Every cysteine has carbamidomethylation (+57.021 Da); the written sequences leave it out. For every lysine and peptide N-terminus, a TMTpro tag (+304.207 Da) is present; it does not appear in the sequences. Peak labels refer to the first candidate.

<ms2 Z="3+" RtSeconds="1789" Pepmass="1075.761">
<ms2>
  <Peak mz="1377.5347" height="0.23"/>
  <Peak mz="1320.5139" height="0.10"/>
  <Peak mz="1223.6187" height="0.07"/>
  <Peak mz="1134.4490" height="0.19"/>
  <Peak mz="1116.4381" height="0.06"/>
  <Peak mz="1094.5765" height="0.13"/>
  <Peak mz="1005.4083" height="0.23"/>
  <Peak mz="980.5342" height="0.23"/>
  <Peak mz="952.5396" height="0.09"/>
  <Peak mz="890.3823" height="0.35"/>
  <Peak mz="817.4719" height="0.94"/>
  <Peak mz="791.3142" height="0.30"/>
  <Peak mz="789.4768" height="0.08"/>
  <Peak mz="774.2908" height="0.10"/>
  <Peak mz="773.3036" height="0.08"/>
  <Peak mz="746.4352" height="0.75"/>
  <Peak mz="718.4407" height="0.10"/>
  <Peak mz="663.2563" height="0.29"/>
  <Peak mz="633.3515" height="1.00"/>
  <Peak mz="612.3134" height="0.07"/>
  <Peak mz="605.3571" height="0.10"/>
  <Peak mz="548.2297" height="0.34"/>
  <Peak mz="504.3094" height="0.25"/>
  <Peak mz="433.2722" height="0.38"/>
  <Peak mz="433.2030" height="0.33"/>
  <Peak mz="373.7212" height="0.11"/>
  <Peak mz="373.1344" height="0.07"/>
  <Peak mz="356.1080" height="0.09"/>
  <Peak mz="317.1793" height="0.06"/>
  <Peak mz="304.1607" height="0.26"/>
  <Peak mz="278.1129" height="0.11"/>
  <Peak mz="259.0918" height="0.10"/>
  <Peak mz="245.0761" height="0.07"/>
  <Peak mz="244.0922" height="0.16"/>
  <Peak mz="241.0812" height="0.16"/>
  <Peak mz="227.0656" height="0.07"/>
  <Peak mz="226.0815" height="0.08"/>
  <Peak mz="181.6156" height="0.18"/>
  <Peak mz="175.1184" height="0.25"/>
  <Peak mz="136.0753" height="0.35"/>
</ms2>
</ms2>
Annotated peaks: 633.3515 b3, 817.4719 b5, 746.4352 b4, 433.2722 b1, 890.3823 y7, 136.0753 imm Y, 548.2297 y4, 433.2030 y3, 791.3142 y6, 663.2563 y5, 304.1607 y2, 175.1184 y1, 504.3094 b2, 1005.4083 y8, 1377.5347 y12, 1134.4490 y9, 244.0922 NE internal, 241.0812 EE-H2O internal, 718.4407 a4, 774.2908 y6-NH3, 1320.5139 y11, 605.3571 a3, 259.0918 EE internal, 773.3036 y6-H2O, 226.0815 NE-H2O internal, 789.4768 a5, 227.0656 ED-H2O internal, 245.0761 ED internal, 373.1344 NEE internal, 1116.4381 y9-H2O
Leading candidate: QAELAY[+79.9663]NEEEDGDGGEEDVQDDEER [99%]
Chemical formula: C120[13C]7H191N32[15N]2O62P
Calculated mass: 3224.2751 Da
Intensity explained: 87%
Bond coverage: 16 of 24
From protein: Protein GOLM2 (GOLM2, Q6P4E1)
Species: Homo sapiens
Order not shown by the fragments: Y6-D13, G15-E16

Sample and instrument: Derived from Homo sapiens. Sample details: strain: RPE1; material: cells; tmt mix: wild type and Cdh1 mutant, barasertib and untreated. Protein digestion was performed with trypsin. MS instrument: Orbitrap Eclipse | fragmentation: HCD.